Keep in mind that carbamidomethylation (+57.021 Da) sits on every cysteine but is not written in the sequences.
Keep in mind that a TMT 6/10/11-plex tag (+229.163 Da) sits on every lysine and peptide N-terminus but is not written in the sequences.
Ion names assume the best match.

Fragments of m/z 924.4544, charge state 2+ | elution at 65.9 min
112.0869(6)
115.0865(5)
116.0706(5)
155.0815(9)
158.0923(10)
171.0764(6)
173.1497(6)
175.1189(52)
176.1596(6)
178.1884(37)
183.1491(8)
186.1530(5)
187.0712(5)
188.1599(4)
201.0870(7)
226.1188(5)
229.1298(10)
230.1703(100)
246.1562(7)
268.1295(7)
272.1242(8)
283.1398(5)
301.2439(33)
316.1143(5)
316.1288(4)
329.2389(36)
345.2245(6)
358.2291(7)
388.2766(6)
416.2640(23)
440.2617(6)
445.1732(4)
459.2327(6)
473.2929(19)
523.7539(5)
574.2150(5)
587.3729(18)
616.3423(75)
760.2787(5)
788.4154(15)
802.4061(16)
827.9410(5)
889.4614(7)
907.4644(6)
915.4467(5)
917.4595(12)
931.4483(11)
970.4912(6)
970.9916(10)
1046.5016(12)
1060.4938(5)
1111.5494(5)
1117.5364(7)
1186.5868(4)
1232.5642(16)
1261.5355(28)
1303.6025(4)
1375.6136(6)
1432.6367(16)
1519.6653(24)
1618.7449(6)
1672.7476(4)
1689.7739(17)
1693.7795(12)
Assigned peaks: {"immonium R-NH3": 112.0869, "int(GP)": 155.0815, "y1-NH3": 158.0923, "y1": 175.1189, "int(AD)": 187.0712, "int(EA)": 201.0870, "y2-NH3": 229.1298, "cleaved tag": 230.1703, "y2": 246.1562, "int(AEA)": 272.1242, "a1": 301.2439, "int(EAD)": 316.1143, "int(PW[+31.9898])": 316.1288, "b1": 329.2389, "y3": 345.2245, "a2": 388.2766, "int(PW[+31.9898]E)": 445.1732, "b3": 473.2929, "int(PW[+31.9898]EE)": 574.2150, "y6": 616.3423, "int(PW[+31.9898]EEAD)": 760.2787, "b5": 788.4154, "y8": 802.4061, "a6": 889.4614, "precursor-H2O^2+": 915.4467, "b6": 917.4595, "y9": 931.4483, "b7": 1046.5016, "y10": 1060.4938, "b8": 1117.5364, "b9": 1232.5642, "y11-NH3": 1261.5355, "b10": 1303.6025, "y12": 1375.6136, "b11": 1432.6367, "y14": 1519.6653}
First choice: VSGPW[+31.9898]EEADAEAVAR (0.90)
PTMs: dioxidation on W5
Formula: C76[13C]4H123N20[15N]O29
Calculated monoisotopic mass: 1846.8900 Da
Precursor error: +2.3 ppm
Share of listed intensity explained: 71%
Bond coverage: 12 of 14
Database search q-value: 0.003
Source protein: Latent-transforming growth factor beta-binding protein 4 (LTBP4, Q8N2S1)
Location: 240-254
Stretches of unproven order: S2-G3, P4-W5

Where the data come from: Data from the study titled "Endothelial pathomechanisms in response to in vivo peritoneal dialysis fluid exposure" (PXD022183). Species: Homo sapiens. The digestion used trypsin. Recorded with HCD fragmentation (instrument: Q Exactive).